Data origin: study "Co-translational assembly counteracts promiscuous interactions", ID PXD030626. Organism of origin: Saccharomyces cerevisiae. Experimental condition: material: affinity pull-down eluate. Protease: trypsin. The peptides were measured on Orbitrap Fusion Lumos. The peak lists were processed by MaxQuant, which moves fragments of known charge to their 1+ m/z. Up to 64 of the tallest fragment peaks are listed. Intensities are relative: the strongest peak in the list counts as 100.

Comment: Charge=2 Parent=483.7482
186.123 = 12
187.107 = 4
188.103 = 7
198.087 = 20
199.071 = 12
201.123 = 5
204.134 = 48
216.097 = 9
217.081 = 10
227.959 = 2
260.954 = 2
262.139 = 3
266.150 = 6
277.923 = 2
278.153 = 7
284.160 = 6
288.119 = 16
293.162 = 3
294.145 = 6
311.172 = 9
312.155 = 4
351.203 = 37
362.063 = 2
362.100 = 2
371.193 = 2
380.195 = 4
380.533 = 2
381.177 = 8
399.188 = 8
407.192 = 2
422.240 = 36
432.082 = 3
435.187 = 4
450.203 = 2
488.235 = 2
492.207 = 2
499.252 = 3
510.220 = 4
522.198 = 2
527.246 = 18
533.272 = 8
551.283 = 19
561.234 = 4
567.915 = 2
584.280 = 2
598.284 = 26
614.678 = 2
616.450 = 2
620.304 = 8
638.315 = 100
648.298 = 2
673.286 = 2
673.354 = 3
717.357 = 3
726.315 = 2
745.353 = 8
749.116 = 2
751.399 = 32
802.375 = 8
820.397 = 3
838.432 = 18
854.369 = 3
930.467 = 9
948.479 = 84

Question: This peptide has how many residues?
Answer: Number of residues: 9.

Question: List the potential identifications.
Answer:
1) QSISEAFGK - 99%

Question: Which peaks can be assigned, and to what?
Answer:
204.134,y2
351.203,y3
422.240,y4
551.283,y5
638.315,y6
751.399,y7
838.432,y8
216.097,b2
186.123,y2-H2O
187.107,y2-NH3
533.272,y5-H2O
620.304,y6-H2O
198.087,b2-H2O
199.071,b2-NH3
311.172,b3-H2O
312.155,b3-NH3
399.188,b4-NH3
527.246,b5-H2O
598.284,b6-H2O
745.353,b7-H2O
802.375,b8-H2O
188.103,a2
201.123,int(SI)
217.081,int(SE)
288.119,int(SEA)
435.187,int(SEAF)

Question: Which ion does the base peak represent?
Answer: m/z 638.315 = y6; the last 6 residues (SEAFGK), charge 1+.

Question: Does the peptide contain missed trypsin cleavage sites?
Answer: There are none.